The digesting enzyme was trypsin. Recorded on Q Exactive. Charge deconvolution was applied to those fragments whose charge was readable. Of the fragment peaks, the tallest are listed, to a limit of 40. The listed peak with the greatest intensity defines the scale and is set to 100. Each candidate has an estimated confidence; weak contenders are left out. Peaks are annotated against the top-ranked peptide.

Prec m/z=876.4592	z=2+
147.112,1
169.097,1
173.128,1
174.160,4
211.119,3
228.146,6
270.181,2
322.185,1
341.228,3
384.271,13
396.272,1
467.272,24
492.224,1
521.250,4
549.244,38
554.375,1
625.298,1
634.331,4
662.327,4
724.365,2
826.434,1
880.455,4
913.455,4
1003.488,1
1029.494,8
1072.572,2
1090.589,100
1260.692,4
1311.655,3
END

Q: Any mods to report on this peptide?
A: Yes. To be listed: trioxidation on C4.

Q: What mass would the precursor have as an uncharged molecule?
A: A neutral mass of 1750.904 Da follows from (m/z − 1.00728) × 2.

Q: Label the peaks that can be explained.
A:
211.119 → b(2)-17
228.146 → b(2)
270.181 → internal-IGV
322.185 → y(2)
341.228 → b(3)
492.224 → b(4)
521.250 → a(5)
549.244 → b(5)
625.298 → y(5)
634.331 → a(6)
662.327 → b(6)
724.365 → y(6)
880.455 → y(8)
1072.572 → y(10)-18
1090.589 → y(10)
1260.692 → y(12)

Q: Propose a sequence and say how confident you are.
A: ARLC[Trioxidation]GIPIGVVSSEFR (good, 90%)

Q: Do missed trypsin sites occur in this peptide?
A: Missed cleavages: 1; C-terminal to R2.

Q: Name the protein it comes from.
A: Acetyl-CoA carboxylase (pod-2, H2L0M0), residues 1840 to 1855.